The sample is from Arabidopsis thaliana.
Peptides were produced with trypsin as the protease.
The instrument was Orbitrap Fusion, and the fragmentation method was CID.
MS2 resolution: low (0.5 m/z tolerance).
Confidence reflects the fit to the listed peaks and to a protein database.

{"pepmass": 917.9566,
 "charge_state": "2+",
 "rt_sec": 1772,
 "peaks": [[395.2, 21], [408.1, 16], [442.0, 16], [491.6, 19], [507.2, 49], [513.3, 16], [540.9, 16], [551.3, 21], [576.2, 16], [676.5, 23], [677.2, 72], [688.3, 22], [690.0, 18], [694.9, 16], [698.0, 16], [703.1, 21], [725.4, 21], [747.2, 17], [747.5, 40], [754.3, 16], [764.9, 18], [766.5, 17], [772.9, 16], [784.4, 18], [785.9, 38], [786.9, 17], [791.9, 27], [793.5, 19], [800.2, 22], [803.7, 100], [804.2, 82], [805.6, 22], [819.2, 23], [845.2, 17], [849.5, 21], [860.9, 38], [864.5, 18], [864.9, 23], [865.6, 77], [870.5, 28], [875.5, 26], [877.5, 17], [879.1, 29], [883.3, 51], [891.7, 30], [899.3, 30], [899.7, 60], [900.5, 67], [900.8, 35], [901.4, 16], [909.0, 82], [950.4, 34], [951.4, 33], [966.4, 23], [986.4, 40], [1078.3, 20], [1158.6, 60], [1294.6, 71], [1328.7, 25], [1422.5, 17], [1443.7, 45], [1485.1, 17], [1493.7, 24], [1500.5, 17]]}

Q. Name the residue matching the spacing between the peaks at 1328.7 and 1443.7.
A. Difference 115.0, in line with aspartate (D) (residue mass 115.0).

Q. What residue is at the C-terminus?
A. K, lysine.

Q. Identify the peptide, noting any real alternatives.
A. EVLAQSEKTGDAVDGTSK - 99%

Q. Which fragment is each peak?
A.
- y16 2+, 804.2
- precursor-H2O 2+, 909.0
- y7, 677.2
- y13, 1294.6
- b11, 1158.6
- y5, 507.2
- b14, 1443.7
- b9, 986.4
- y15 2+, 747.5
- y10, 950.4
- b13, 1328.7
- y15, 1493.7
- y9, 849.5
- b4-H2O, 395.2
- y11, 1078.3
- y14, 1422.5
- a5, 513.3